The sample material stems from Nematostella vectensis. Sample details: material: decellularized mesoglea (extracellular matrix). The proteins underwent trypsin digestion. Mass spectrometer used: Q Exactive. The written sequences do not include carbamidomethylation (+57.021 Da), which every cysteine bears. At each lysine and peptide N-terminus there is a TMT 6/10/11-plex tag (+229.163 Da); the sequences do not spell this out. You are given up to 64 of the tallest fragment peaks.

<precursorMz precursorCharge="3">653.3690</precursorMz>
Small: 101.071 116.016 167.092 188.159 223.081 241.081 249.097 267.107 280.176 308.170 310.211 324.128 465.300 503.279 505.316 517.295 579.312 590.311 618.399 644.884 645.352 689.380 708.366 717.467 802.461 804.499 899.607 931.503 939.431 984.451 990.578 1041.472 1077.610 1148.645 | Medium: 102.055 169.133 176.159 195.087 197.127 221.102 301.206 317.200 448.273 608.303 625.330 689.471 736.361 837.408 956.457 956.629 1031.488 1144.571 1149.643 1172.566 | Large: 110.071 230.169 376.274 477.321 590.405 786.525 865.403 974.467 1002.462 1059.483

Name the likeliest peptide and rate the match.
AFCQEHGLPVITK (confidence 0.99)

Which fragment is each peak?
y1	376.274
y2	477.321
y3	590.405
y4	689.471
y5	786.525
y6	899.607
y7	956.629
b1	301.206
b2	448.273
b3	608.303
b4	736.361
b5	865.403
b6	1002.462
b7	1059.483
b8	1172.566
b6-H2O	984.451
b7-H2O	1041.472
a4	708.366
a5	837.408
a6	974.467
a7	1031.488
a8	1144.571
HG-CO internal	167.092
PV-CO internal	169.133
HG internal	195.087
PV internal	197.127
EH-H2O internal	249.097
EH internal	267.107
HGL internal	308.170
LPV internal	310.211
EHG internal	324.128
Imm-Q	101.071
Imm-E	102.055
Imm-H	110.071
whole tag	230.169

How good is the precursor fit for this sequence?
With a calculated m/z of 653.3693, the error comes to -0.5 ppm.

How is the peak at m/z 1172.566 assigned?
The ion b8 gives the peak at m/z 1172.566; it corresponds to the first 8 residues (AFCQEHGL), charge 1+.